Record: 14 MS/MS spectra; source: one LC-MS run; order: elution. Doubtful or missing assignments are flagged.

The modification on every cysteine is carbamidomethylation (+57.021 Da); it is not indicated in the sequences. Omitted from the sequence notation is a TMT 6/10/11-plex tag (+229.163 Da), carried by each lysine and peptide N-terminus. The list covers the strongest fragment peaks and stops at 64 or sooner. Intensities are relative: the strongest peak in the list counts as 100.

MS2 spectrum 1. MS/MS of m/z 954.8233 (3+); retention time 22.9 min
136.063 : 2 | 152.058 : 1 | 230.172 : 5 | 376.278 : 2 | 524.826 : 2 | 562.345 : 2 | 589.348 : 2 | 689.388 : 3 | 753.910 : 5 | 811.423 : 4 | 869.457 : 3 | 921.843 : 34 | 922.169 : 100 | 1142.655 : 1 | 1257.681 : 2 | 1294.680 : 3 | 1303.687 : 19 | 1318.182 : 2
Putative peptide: EKEIS[+79.9663]DDEAEEEKGEK at M+1
Assignment confidence: 0.90
Modifications: phosphorylation on S5; Protein match: Heat shock protein HSP 90-beta (HSP90AB1, P08238)
Peak labels: 230.172 is intact tag; 753.910 is y9++; 811.423 is y10++; 689.388 is y8++; 1257.681 is b7-H3PO4; 589.348 is y6++; 376.278 is y1; 562.345 is y3; 524.826 is y5++; 1142.655 is b6-H3PO4

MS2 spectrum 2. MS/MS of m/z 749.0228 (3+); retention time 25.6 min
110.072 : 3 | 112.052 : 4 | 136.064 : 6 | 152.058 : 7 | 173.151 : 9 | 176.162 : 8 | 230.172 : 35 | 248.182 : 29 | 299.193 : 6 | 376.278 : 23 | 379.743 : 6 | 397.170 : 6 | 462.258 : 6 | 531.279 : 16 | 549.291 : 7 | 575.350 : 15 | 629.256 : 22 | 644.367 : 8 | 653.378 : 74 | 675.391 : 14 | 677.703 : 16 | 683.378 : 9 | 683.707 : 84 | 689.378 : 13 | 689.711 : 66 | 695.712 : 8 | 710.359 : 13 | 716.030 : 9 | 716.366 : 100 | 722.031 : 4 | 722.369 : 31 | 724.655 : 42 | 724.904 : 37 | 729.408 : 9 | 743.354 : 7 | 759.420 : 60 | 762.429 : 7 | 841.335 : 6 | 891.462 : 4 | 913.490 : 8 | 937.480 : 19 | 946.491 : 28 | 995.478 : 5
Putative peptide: S[+79.9663]YS[+79.9663]PDGKESPSDK at M+1
Assignment confidence: 0.90
Modifications: phosphorylation on S1 and phosphorylation on S3; Protein match: Matrin-3 (MATR3, P43243)
Peak labels: 716.366 is parent-H3PO4+++ isotope; 653.378 is y8++; 759.420 is y10++; 230.172 is intact tag; 376.278 is y1; 629.256 is b3-H3PO4; 675.391 is y4; 716.030 is parent-H3PO4+++; 644.367 is y8-H2O++; 762.429 is y5; 841.335 is b5-H3PO4; 397.170 is b1; 462.258 is b2-H3PO4; 891.462 is y6

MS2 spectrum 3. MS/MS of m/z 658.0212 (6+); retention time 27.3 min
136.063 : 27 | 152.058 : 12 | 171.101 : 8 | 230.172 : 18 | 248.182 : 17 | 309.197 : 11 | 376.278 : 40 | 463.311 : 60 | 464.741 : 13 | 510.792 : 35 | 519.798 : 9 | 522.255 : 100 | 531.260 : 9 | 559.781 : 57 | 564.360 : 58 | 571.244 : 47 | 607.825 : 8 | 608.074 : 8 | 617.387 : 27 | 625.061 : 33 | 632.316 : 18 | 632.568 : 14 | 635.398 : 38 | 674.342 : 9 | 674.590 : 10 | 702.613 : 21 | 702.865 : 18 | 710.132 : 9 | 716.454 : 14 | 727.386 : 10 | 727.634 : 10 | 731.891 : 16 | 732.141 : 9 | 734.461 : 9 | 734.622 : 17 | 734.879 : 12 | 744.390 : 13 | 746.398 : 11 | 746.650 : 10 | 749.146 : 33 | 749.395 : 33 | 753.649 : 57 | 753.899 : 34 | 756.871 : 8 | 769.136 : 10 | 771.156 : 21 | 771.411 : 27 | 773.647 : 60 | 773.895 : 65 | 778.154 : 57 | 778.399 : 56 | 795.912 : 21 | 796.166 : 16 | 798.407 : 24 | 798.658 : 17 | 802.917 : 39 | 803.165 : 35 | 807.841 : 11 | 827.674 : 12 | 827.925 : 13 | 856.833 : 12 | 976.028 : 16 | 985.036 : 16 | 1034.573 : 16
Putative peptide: ES[+79.9663]RQESDPEDDDVKKPALQSSVVATSK at M+1
Assignment confidence: 0.50
Other possibilities: ESRQES[+79.9663]DPEDDDVKKPALQSSVVATSK at M+1 (prob. 0.40)
The peaks do not settle the modification site.
Protein match: Pinin (PNN, Q9H307)
Peak labels for the first candidate: 522.255 is b7-H3PO4++; 463.311 is y2; 564.360 is y3; 571.244 is b7++; 376.278 is y1; 635.398 is y4; 617.387 is y4-H2O; 230.172 is intact tag; 716.454 is y5-H2O; 464.741 is b6-H3PO4++; 856.833 is b12++; 807.841 is b12-H3PO4++; 309.197 is y4-H2O++; 734.461 is y5

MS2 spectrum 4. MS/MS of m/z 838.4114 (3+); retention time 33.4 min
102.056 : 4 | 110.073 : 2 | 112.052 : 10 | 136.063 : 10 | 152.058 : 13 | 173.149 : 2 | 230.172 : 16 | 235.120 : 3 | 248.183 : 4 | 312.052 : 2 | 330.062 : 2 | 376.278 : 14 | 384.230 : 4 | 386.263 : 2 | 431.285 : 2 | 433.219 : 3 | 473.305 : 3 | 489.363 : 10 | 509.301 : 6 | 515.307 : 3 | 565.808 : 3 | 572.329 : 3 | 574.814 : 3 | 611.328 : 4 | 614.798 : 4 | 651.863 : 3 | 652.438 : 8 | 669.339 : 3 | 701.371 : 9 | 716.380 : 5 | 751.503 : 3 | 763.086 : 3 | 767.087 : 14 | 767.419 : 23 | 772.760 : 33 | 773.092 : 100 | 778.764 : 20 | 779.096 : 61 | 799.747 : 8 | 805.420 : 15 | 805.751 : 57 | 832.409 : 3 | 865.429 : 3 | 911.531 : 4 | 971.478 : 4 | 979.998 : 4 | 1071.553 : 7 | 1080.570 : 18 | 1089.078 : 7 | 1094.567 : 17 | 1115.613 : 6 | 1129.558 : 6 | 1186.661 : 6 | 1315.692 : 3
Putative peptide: SRS[+79.9663]RS[+79.9663]PHEAGFCVYLK at M+1
Assignment confidence: 0.75
Other possibilities: S[+79.9663]RSRS[+79.9663]PHEAGFCVYLK at M+1 (prob. 0.10)
The peaks do not settle the modification site.
Protein match: RNA-binding protein 12 (RBM12, Q9NTZ6)
Peak labels for the first candidate: 805.751 is parent-H3PO4+++ isotope; 230.172 is intact tag; 805.420 is parent-H3PO4+++; 376.278 is y1; 489.363 is y2; 652.438 is y3; 1186.661 is y8; 1115.613 is y7; 614.798 is b8-H3PO4++; 911.531 is y5; 971.478 is y14-H3PO4++; 102.056 is imm. E; 433.219 is b5-H3PO4++; 1315.692 is y9; 751.503 is y4; 865.429 is b5-H3PO4; 473.305 is b2; 832.409 is parent-NH3+++; 110.073 is imm. H

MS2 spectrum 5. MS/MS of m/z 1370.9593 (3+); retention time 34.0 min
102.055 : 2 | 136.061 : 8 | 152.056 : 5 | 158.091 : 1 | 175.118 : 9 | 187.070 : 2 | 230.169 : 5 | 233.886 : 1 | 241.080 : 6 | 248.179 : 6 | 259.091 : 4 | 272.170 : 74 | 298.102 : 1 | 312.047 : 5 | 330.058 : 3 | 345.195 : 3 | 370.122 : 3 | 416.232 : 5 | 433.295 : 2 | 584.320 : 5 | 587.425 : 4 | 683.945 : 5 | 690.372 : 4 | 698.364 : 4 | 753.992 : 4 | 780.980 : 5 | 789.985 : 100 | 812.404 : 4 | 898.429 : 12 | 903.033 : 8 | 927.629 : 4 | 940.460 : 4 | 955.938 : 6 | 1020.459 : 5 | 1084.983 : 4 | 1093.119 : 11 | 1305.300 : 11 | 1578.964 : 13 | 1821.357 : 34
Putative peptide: KVQIPVSRPDPEPVS[+79.9663]DNEEDS[+79.9663]YDEEIHDPR at M+1
Assignment confidence: 0.45
Other possibilities: KVQIPVSRPDPEPVS[+79.9663]DN[+0.9840]EEDS[+79.9663]YDEEIHDPR (prob. 0.20); KVQIPVSRPDPEPVS[+79.9663]DNEEDSY[+79.9663]DEEIHDPR at M+1 (prob. 0.15)
Protein match: Tight junction protein 1 (TJP1, Q07157)
Peak labels for the first candidate: 789.985 is b10++; 272.170 is y2; 1578.964 is b10; 1093.119 is b16-H3PO4++; 175.118 is y1; 903.033 is b12++; 241.080 is int(EE-H2O); 683.945 is b8++; 780.980 is b10-H2O++; 230.169 is intact tag; 259.091 is int(EE); 927.629 is b4; 587.425 is b1; 102.055 is imm. E; 158.091 is y1-NH3

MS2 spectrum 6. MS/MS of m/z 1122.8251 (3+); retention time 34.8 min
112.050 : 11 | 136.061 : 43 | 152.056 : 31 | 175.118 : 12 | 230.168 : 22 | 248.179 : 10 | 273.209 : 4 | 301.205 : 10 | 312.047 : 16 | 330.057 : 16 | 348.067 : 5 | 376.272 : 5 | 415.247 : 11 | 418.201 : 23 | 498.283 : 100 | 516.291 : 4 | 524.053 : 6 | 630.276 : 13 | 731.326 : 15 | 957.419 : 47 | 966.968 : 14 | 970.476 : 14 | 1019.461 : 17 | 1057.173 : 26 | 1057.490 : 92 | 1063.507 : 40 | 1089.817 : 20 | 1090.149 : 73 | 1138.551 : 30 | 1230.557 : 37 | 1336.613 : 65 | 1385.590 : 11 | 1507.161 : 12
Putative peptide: ANT[+79.9663]PDS[+79.9663]DITEKTEDSSVPETPDNER at M+1
Assignment confidence: 0.90
Modifications: phosphorylation on T3 and phosphorylation on S6; Protein match: SWI/SNF-related matrix-associated actin-dependent regulator of chromatin subfamily A containing DEAD/H box 1 (SMARCAD1, Q9H4L7)
Peak labels: 498.283 is b3-H3PO4; 1090.149 is parent-H3PO4+++ isotope; 1336.613 is y22-H3PO4++; 957.419 is y8; 1230.557 is y11; 1138.551 is y18++; 418.201 is y3; 230.168 is intact tag; 1089.817 is parent-H3PO4+++; 1019.461 is b14-H3PO4++; 731.326 is y6; 966.968 is y15++; 630.276 is y5; 175.118 is y1; 1385.590 is y22++; 415.247 is b2; 301.205 is b1; 273.209 is a1

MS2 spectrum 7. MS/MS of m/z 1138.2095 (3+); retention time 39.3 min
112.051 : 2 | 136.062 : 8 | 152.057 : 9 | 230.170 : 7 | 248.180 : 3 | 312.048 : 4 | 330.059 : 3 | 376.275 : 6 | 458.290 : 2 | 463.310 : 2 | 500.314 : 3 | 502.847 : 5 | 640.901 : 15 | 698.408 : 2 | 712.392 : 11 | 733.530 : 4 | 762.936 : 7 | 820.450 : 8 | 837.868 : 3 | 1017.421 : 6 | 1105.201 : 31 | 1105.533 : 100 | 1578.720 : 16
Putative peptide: NRPDYVS[+79.9663]EEEEDDEDFETAVKK at M+1
Assignment confidence: 0.90
Modifications: phosphorylation on S7; Protein match: E3 SUMO-protein ligase RanBP2 (RANBP2, P49792)
Peak labels: 640.901 is y7++; 712.392 is b4; 820.450 is y10++; 762.936 is y9++; 230.170 is intact tag; 1017.421 is b15-H3PO4++; 376.275 is y1; 502.847 is y5++; 733.530 is y2; 500.314 is b2; 837.868 is b12-H3PO4++; 698.408 is y8++

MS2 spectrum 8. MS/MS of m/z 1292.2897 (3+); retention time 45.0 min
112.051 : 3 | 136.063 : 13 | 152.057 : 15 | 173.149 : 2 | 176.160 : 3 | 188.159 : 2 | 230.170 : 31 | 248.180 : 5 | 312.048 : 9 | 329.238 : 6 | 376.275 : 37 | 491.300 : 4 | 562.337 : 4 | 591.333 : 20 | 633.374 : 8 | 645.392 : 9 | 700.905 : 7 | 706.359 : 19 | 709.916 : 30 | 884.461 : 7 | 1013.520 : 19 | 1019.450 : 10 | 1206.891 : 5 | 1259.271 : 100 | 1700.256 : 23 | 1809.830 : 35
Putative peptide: VFDDES[+79.9663]DEKEDEEYADEKGLEAADK at M+2
Assignment confidence: 0.85
Modifications: phosphorylation on S6; Protein match: 17S U2 SnRNP complex component HTATSF1 (HTATSF1, O43719)
Peak labels: 376.275 is y1; 230.170 is intact tag; 709.916 is y9++; 591.333 is b3; 706.359 is b4; 1013.520 is y14++; 1019.450 is b7-H3PO4; 645.392 is y8++; 633.374 is y4; 700.905 is y9-H2O++; 329.238 is b1; 562.337 is y3; 491.300 is y2

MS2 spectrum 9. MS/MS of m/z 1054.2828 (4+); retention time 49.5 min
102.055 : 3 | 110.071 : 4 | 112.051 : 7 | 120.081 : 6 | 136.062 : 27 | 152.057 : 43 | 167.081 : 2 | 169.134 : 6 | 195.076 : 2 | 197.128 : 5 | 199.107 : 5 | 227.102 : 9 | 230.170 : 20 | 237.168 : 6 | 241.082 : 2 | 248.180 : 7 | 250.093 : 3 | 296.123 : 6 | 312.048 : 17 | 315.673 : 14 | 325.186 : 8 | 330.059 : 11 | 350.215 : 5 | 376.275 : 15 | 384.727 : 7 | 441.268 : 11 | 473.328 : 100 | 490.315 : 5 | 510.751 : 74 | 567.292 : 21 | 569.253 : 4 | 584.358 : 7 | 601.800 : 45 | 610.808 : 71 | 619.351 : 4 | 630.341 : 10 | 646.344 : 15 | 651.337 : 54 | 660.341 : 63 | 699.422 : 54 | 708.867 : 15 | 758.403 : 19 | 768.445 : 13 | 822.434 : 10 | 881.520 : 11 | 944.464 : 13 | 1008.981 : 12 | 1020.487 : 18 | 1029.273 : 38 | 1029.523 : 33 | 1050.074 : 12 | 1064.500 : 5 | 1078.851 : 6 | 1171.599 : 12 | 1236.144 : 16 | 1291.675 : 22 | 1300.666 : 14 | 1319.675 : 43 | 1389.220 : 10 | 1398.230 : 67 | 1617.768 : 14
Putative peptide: REDFQDISVPVQEDELSKVEESSEIS[+79.9663]PEPK at M+1
Assignment confidence: 0.99
Modifications: phosphorylation on S26; Protein match: Ubiquitin carboxyl-terminal hydrolase 1 (USP1, O94782)
Peak labels: 473.328 is y2; 510.751 is b6++; 610.808 is b8++; 660.341 is b9++; 651.337 is b9-H2O++; 699.422 is y4; 601.800 is b8-H2O++; 1319.675 is b9; 1291.675 is a9; 567.292 is b7++; 230.170 is intact tag; 758.403 is b11++; 1020.487 is b6; 708.867 is b10++; 376.275 is y1; 315.673 is b3++; 1300.666 is y19-H3PO4++; 944.464 is b14++; 768.445 is y5-H3PO4; 1008.981 is b15++; 1050.074 is y15-H3PO4++; 881.520 is y6-H3PO4; 441.268 is y6-H3PO4++; 822.434 is b12++; 630.341 is b3; 227.102 is int(PE); 325.186 is int(PVQ); 384.727 is y5-H3PO4++; 584.358 is y3-H2O; 169.134 is int(VP-CO); 120.081 is imm. F; 237.168 is y2++; 199.107 is int(PE-CO); 197.128 is int(VP); 350.215 is y4++; 569.253 is int(PVQED); 102.055 is imm. E

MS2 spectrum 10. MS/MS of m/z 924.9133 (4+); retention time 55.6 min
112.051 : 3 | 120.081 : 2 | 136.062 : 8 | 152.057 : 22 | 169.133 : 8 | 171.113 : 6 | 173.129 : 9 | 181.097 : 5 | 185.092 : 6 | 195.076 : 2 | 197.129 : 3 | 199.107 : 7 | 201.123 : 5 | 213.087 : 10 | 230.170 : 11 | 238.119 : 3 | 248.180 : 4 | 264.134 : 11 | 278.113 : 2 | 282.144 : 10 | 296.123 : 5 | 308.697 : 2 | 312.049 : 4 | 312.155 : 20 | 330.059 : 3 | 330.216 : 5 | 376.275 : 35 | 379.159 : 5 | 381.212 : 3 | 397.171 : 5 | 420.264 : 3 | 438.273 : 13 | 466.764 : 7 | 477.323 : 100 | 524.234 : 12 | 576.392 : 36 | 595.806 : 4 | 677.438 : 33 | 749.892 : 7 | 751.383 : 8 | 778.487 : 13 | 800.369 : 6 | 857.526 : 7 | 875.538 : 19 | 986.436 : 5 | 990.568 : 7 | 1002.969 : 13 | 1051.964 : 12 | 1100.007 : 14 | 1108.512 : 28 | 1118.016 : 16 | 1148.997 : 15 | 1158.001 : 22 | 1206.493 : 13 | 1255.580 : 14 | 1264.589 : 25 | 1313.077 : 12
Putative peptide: RRQFDEES[+79.9663]LESFS[+79.9663]S[+79.9663]MPDPVDPTTVTK
Assignment confidence: 0.35
Other possibilities: RRQFDEES[+79.9663]LES[+79.9663]FS[+79.9663]SMPDPVDPTTVTK (prob. 0.25); RRQFDEES[+79.9663]LES[+79.9663]FSS[+79.9663]MPDPVDPTTVTK (prob. 0.25)
The peaks do not settle the modification site.
Protein match: Pericentriolar material 1 protein (PCM1, Q15154)
Peak labels for the first candidate: 477.323 is y2; 576.392 is y3; 376.275 is y1; 677.438 is y4; 312.155 is int(DPV); 875.538 is y6; 778.487 is y5; 438.273 is y6++; 524.234 is int(PDPVD); 230.170 is intact tag; 213.087 is int(PD); 173.129 is int(TV-CO); 169.133 is int(PV-CO); 751.383 is b10-H3PO4++; 990.568 is y7; 199.107 is int(PT); 857.526 is y6-H2O; 466.764 is b5++; 171.113 is int(PT-CO); 185.092 is int(PD-CO); 800.369 is b10++; 330.216 is y4-H2O++; 181.097 is int(PT-H2O); 201.123 is int(TV); 595.806 is b7++; 197.129 is int(PV); 120.081 is imm. F

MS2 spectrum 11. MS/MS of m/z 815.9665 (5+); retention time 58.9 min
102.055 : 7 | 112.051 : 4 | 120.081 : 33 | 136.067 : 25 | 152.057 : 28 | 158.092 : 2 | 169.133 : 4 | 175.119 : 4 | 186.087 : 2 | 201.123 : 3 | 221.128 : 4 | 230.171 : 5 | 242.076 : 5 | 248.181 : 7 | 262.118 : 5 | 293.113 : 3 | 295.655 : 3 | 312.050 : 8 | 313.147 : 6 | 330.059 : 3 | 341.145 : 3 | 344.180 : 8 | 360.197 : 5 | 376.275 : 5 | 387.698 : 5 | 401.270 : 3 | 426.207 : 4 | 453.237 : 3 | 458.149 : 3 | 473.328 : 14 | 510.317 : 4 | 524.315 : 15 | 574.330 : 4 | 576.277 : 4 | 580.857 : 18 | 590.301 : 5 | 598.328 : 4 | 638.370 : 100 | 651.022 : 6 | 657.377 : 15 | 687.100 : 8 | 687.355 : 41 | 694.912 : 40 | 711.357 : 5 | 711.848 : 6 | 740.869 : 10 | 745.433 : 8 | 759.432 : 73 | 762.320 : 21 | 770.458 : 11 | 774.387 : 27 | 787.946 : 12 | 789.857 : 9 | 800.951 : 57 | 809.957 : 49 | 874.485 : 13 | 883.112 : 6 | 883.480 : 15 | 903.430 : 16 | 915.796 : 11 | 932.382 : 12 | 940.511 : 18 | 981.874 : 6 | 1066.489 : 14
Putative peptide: EKPSFIDLETFNAGSDVGSDSEY[+79.9663]ES[+79.9663]PFM[+15.9949]GGAR at M+2
Assignment confidence: 0.35
Other possibilities: EKPSFIDLETFNAGSDVGSDS[+79.9663]EYES[+79.9663]PFM[+15.9949]GGAR at M+2 (prob. 0.15); EKPSFIDLETFNAGS[+79.9663]DVGSDSEYES[+79.9663]PFM[+15.9949]GGAR at M+2 (prob. 0.10); EKPSFIDLETFNAGSDVGS[+79.9663]DSEYES[+79.9663]PFM[+15.9949]GGAR at M+2 (prob. 0.10)
The peaks do not settle the modification site.
Peak labels for the first candidate: 638.370 is b7++; 759.432 is b9++; 800.951 is b10-H2O++; 809.957 is b10++; 687.355 is y7-CH4SO; 694.912 is b8++; 120.081 is imm. F; 580.857 is b6++; 940.511 is b12++; 524.315 is b5++; 874.485 is b11-H2O++; 344.180 is int(LET); 102.055 is imm. E; 230.171 is intact tag; 360.197 is y4; 262.118 is int(FN); 590.301 is y6-CH4SO; 175.119 is y1; 186.087 is int(NA); 158.092 is y1-NH3

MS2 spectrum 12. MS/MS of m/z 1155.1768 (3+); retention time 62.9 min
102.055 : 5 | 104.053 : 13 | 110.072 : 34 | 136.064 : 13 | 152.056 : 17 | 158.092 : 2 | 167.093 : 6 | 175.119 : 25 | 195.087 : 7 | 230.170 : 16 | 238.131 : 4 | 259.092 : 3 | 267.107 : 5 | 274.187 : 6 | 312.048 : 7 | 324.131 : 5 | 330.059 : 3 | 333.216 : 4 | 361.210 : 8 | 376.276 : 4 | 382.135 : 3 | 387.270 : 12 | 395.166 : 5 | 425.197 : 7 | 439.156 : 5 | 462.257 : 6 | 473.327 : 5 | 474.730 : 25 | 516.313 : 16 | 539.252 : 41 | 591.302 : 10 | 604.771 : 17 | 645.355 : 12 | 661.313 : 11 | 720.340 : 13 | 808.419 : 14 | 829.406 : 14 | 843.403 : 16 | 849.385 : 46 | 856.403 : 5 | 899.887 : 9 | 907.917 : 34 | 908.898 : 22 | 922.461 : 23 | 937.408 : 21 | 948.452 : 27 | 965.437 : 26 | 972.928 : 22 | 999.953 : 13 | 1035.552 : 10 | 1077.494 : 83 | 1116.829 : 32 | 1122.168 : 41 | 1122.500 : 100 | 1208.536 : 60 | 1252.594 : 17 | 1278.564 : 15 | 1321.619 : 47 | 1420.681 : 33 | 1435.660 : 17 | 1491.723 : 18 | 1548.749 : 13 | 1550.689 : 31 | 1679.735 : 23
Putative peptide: MTEEEVEMLVAGHEDS[+79.9663]NGCINYEELVR at M+1
Assignment confidence: 0.99
Modifications: phosphorylation on S16; Protein match: Isoform Smooth muscle of Myosin light polypeptide 6 (MYL6, P60660-2)
Peak labels: 1077.494 is b7; 1208.536 is b8; 1321.619 is b9; 849.385 is b5; 110.072 is imm. H; 1420.681 is b10; 1550.689 is y13-H3PO4; 948.452 is b6; 965.437 is b15++; 175.119 is y1; 922.461 is y7; 1679.735 is y14-H3PO4; 908.898 is y15-H3PO4++; 972.928 is y17-H3PO4++; 937.408 is y16-H3PO4++; 1491.723 is b11; 1435.660 is y12-H3PO4; 1252.594 is y10; 516.313 is y4; 843.403 is b13++; 230.170 is intact tag; 808.419 is y6; 720.340 is b4; 1548.749 is b12; 999.953 is b16-H3PO4++; 104.053 is imm. M; 387.270 is y3; 645.355 is y5; 1035.552 is y8; 591.302 is b3; 361.210 is b1; 195.087 is int(GH); 274.187 is y2; 167.093 is int(GH-CO); 462.257 is b2; 102.055 is imm. E; 439.156 is int(GHED); 324.131 is int(GHE); 267.107 is int(HE); 395.166 is int(AGHE); 333.216 is a1; 382.135 is int(HED); 259.092 is int(EE); 158.092 is y1-NH3

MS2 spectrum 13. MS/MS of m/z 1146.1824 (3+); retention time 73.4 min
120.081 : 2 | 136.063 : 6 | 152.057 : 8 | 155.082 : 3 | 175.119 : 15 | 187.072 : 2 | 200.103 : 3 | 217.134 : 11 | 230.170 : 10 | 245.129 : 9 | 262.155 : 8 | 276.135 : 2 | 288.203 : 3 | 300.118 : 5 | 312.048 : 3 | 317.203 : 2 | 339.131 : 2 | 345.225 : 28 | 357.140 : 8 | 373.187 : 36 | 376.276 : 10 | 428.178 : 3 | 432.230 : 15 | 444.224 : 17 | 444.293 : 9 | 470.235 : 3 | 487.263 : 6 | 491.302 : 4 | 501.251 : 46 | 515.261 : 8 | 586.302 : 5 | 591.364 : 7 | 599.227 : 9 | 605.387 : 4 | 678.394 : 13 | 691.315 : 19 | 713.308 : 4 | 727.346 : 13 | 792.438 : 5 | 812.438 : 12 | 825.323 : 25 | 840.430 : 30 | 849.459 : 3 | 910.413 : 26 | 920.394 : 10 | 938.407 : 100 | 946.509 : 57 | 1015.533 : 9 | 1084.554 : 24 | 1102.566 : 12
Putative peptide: SDS[+79.9663]PEIPFQAAAGPSDGLDASS[+79.9663]PGNSFVGLR at M+1
Assignment confidence: 0.95
Modifications: phosphorylation on S3 and phosphorylation on S22; Protein match: TP53-binding protein 1 (TP53BP1, Q12888)
Peak labels: 938.407 is b6; 946.509 is y9; 501.251 is b3-H3PO4; 373.187 is int(PFQ); 840.430 is b6-H3PO4; 345.225 is y3; 910.413 is a6; 825.323 is b5; 1084.554 is b8-H3PO4; 444.224 is int(PFQA); 175.119 is y1; 432.230 is b2; 727.346 is b5-H3PO4; 678.394 is y6; 1102.566 is y11-H3PO4; 217.134 is int(PF-CO); 920.394 is b6-H2O; 230.170 is intact tag; 444.293 is y4; 599.227 is b3; 245.129 is int(PF); 1015.533 is y10-H3PO4; 515.261 is int(PFQAA); 357.140 is int(GPSD); 591.364 is y5; 792.438 is y7; 586.302 is int(PFQAAA); 300.118 is int(PSD); 849.459 is y8; 200.103 is int(QA); 155.082 is int(GP); 288.203 is y2; 317.203 is b1; 187.072 is int(DA); 120.081 is imm. F; 276.135 is int(FQ)

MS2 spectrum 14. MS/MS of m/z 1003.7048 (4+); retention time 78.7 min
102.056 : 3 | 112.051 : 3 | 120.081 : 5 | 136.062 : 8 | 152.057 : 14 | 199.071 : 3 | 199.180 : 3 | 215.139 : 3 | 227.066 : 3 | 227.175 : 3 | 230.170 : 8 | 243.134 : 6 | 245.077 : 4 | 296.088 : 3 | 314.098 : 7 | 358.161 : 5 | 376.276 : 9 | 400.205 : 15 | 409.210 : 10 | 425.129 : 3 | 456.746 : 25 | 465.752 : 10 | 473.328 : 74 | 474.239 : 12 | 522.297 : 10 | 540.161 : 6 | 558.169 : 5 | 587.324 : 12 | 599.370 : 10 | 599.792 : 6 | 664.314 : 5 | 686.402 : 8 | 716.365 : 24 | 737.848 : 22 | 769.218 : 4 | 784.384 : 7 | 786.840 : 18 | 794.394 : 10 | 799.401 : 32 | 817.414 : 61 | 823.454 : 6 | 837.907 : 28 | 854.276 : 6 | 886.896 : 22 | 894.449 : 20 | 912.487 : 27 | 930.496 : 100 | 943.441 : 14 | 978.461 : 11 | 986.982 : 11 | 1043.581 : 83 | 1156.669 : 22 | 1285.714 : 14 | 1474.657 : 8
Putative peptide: EDIETLILEDS[+79.9663]EDENALSIFETNCHSGS[+79.9663]PK at M+1
Assignment confidence: 0.95
Modifications: phosphorylation on S11 and phosphorylation on S28; Protein match: ATPase family AAA domain-containing protein 2B (ATAD2B, Q9ULI0)
Peak labels: 930.496 is b6; 1043.581 is b7; 473.328 is y2; 817.414 is b5; 799.401 is b5-H2O; 837.907 is y13-H3PO4++; 912.487 is b6-H2O; 716.365 is b4; 886.896 is y13++; 1156.669 is b8; 737.848 is y11-H3PO4++; 894.449 is y14-H3PO4++; 786.840 is y11++; 1285.714 is b9; 943.441 is y14++; 474.239 is b2; 587.324 is b3; 986.982 is y16-H3PO4++; 794.394 is y12-H3PO4++; 599.370 is y4-H3PO4; 376.276 is y1; 686.402 is y5-H3PO4; 230.170 is intact tag; 784.384 is y5; 599.792 is y9-H3PO4++; 243.134 is int(IE); 664.314 is y10-H3PO4++; 358.161 is int(DIE); 120.081 is imm. F; 245.077 is int(ED); 227.175 is int(LI); 199.180 is int(LI-CO); 227.066 is int(ED-H2O); 215.139 is int(TL); 102.056 is imm. E

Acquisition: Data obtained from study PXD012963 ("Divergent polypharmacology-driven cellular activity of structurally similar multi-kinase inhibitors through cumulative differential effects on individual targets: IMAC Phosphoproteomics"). Source species: Homo sapiens. The study compares two structurally related multi-kinase inhibitors, foretinib and cabozantinib, in lung cancer cells to explain their different anticancer activity. This dataset holds IMAC phosphoproteomics of H1155 cells treated with either drug or DMSO in duplicate, with all six samples combined in one TMT 6-plex pool and split into fractions. The sample: strain: NCI-H1155; material: cells; health: lung cancer cell line; dose: 1 µM; time: 3 h; extract: IMAC phosphopeptide enrichment; tmt channels: DMSO vehicle, foretinib, cabozantinib (duplicates each). The sample was digested using trypsin. Data were collected on Q Exactive.